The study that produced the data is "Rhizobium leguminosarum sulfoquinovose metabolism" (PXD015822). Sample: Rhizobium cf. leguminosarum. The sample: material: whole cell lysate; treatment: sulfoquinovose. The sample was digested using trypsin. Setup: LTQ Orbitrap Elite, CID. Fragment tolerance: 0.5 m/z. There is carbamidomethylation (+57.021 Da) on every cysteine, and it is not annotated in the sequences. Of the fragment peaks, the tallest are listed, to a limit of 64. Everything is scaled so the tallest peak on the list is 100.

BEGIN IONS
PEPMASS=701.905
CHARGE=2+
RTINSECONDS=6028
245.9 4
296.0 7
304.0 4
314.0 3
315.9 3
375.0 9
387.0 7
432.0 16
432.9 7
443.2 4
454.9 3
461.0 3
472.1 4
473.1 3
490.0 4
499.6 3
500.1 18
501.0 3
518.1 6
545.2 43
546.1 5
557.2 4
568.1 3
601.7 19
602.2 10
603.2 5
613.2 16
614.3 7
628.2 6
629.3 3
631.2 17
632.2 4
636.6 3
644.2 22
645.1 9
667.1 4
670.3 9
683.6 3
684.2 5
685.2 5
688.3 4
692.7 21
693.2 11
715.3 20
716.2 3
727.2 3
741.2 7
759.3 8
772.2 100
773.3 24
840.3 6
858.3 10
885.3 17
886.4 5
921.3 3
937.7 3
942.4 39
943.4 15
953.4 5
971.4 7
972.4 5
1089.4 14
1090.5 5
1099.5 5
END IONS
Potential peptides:
1) LSLFGIGAVLQER (high, 99%)
Matched intensity: 81% | Bonds covered: 10 of 12 | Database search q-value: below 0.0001 | Measured neutral mass: 1401.795 Da
Peak identities:
304.0	y2
432.0	y3
545.2	y4
644.2	y5
715.3	y6
772.2	y7
885.3	y8
942.4	y9
1089.4	y10
601.7	y11^2+
314.0	b3
461.0	b4
518.1	b5
631.2	b6
688.3	b7
759.3	b8
858.3	b9
971.4	b10
1099.5	b11
296.0	b3-H2O
500.1	b5-H2O
613.2	b6-H2O
670.3	b7-H2O
741.2	b8-H2O
840.3	b9-H2O
953.4	b10-H2O
692.7	precursor-H2O^2+
501.0	b5-H2O iso1
546.1	y4 iso1
614.3	b6-H2O iso1
632.2	b6 iso1
645.1	y5 iso1
716.2	y6 iso1
773.3	y7 iso1
886.4	y8 iso1
943.4	y9 iso1
972.4	b10 iso1
1090.5	y10 iso1